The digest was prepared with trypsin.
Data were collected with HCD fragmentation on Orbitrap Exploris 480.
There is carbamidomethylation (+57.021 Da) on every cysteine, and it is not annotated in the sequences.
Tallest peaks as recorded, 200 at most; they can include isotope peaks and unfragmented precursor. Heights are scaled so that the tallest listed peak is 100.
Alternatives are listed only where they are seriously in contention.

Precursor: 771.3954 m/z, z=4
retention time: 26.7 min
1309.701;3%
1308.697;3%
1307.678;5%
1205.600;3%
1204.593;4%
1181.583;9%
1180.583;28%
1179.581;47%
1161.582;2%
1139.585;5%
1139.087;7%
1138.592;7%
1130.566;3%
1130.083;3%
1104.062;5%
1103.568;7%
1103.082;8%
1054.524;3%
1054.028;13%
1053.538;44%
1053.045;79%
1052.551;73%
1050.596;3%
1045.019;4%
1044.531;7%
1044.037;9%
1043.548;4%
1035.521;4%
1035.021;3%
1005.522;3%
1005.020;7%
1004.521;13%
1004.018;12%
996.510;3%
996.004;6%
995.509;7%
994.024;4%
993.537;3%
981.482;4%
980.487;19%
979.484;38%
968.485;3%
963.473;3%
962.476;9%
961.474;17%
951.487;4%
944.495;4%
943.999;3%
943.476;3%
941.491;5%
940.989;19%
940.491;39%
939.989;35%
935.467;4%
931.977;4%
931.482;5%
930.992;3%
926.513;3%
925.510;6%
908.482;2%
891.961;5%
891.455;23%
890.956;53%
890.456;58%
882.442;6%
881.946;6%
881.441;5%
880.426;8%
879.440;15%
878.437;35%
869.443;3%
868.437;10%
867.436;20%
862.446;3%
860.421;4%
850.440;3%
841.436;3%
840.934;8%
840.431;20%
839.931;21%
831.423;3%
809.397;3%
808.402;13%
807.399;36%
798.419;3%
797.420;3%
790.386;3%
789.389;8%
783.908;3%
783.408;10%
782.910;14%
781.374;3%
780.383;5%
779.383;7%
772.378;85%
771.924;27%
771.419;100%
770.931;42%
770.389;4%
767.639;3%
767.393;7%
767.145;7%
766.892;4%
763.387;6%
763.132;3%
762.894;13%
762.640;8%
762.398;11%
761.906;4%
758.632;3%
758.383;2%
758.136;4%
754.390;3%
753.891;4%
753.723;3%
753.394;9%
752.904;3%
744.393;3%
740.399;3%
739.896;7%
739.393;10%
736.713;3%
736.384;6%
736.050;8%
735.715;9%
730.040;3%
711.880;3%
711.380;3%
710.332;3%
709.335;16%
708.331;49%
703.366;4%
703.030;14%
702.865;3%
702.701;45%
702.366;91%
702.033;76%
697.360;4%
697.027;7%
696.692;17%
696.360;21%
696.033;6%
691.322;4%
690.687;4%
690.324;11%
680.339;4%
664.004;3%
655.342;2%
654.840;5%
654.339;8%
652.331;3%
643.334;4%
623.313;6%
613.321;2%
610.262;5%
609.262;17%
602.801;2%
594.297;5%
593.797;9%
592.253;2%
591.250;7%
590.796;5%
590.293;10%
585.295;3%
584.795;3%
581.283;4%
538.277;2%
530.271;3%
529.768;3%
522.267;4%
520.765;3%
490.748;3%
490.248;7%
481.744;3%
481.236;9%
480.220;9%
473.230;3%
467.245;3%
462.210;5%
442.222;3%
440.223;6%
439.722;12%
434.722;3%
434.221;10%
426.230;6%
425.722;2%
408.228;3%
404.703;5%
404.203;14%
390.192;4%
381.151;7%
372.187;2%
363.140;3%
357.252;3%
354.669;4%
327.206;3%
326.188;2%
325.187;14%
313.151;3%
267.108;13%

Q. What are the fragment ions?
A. 267.11 = b2, 313.15 = internal PNT, 325.19 = internal PQV, 326.19 = internal PQV isotope, 354.67 = b6 2+, 363.14 = b3-H2O, 372.19 = internal NSGL, 381.15 = b3, 404.20 = b7 2+, 404.70 = b7 2+ isotope, 434.22 = y7 2+, 434.72 = y7 2+ isotope, 439.72 = b8 2+, 440.22 = b8 2+ isotope, 462.21 = b4-H2O, 480.22 = b4, 481.24 = b9-H2O 2+, 490.25 = b9 2+, 490.75 = b9 2+ isotope, 522.27 = y4, 529.77 = b10-H2O 2+, 530.27 = b10-H2O 2+ isotope, 581.28 = y10-H2O 2+, 590.29 = y10 2+, 590.80 = y10 2+ isotope, 591.25 = b5-H2O, 592.25 = b5-H2O isotope, 593.80 = b11-H2O 2+, 594.30 = b11-H2O 2+ isotope, 602.80 = b11 2+, 609.26 = b5, 610.26 = b5 isotope, 623.31 = y5, 643.33 = b12-H2O 2+, 652.33 = b12 2+, 654.34 = y11 2+, 654.84 = y11 2+ isotope, 655.34 = y11 2+ 2nd isotope, 680.34 = a6, 690.32 = b6-H2O, 691.32 = b6-H2O isotope, 702.03 = y19 3+, 702.37 = y19 3+ isotope, 702.70 = y19 3+ 2nd isotope, 703.03 = y19 3+ 3rd isotope, 708.33 = b6, 709.34 = b6 isotope, 710.33 = b6 2nd isotope, 735.72 = y20 3+, 736.05 = y20 3+ isotope, 736.38 = y20 3+ 2nd isotope, 736.71 = y20 3+ 3rd isotope, 739.39 = y13 2+, 739.90 = y13 2+ isotope, 740.40 = y13 2+ 2nd isotope, 766.89 = p-H2O 4+, 767.15 = p-NH3 4+, 767.39 = p-NH3 4+ isotope, 767.64 = p-NH3 4+ 2nd isotope, 782.91 = y14 2+, 783.41 = y14 2+ isotope, 783.91 = y14 2+ 2nd isotope, 789.39 = b7-H2O, 790.39 = b7-H2O isotope, 807.40 = b7, 808.40 = b7 isotope, 831.42 = y15-NH3 2+, 839.93 = y15 2+, 840.43 = y15 2+ isotope, 840.93 = y15 2+ 2nd isotope, 841.44 = y15 2+ 3rd isotope, 850.44 = a8, 860.42 = b8-H2O, 867.44 = y7, 868.44 = y7 isotope, 869.44 = y7 2nd isotope, 878.44 = b8, 879.44 = b8 isotope, 881.44 = y16-H2O 2+, 881.95 = y16-H2O 2+ isotope, 882.44 = y16-H2O 2+ 2nd isotope, 890.46 = y16 2+, 890.96 = y16 2+ isotope, 891.46 = y16 2+ 2nd isotope, 891.96 = y16 2+ 3rd isotope, 930.99 = y17-H2O 2+, 931.48 = y17-NH3 2+, 931.98 = y17-NH3 2+ isotope, 939.99 = y17 2+, 940.49 = y17 2+ isotope, 940.99 = y17 2+ 2nd isotope, 941.49 = y17 2+ 3rd isotope, 951.49 = a9, 961.47 = b9-H2O, 962.48 = b9-H2O isotope, 963.47 = b9-H2O 2nd isotope, 968.49 = y8, 979.48 = b9, 980.49 = b9 isotope, 981.48 = b9 2nd isotope, 995.51 = y18-NH3 2+, 996.00 = y18-NH3 2+ isotope, 996.51 = y18-NH3 2+ 2nd isotope, 1004.02 = y18 2+, 1004.52 = y18 2+ isotope, 1005.02 = y18 2+ 2nd isotope, 1005.52 = y18 2+ 3rd isotope, 1043.55 = y19-H2O 2+, 1044.04 = y19-NH3 2+, 1044.53 = y19-NH3 2+ isotope, 1052.55 = y19 2+, 1053.05 = y19 2+ isotope, 1053.54 = y19 2+ 2nd isotope, 1130.08 = y21-NH3 2+, 1138.59 = y21 2+, 1139.09 = y21 2+ isotope, 1139.59 = y21 2+ 2nd isotope, 1179.58 = y10, 1180.58 = y10 isotope, 1181.58 = y10 2nd isotope, 1204.59 = b11, 1205.60 = b11 isotope, 1307.68 = y11

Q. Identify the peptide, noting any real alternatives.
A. EHNVEVVATPQVTNSGLKPNTPFTFEAR - 99%

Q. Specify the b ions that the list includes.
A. b2, b3, b4, b5, b6, b7, b8, b9, b11 and b12.

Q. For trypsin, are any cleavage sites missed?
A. Zero missed sites.

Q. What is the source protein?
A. Trigger factor (tig, Q1DAT1), residues 81 to 108.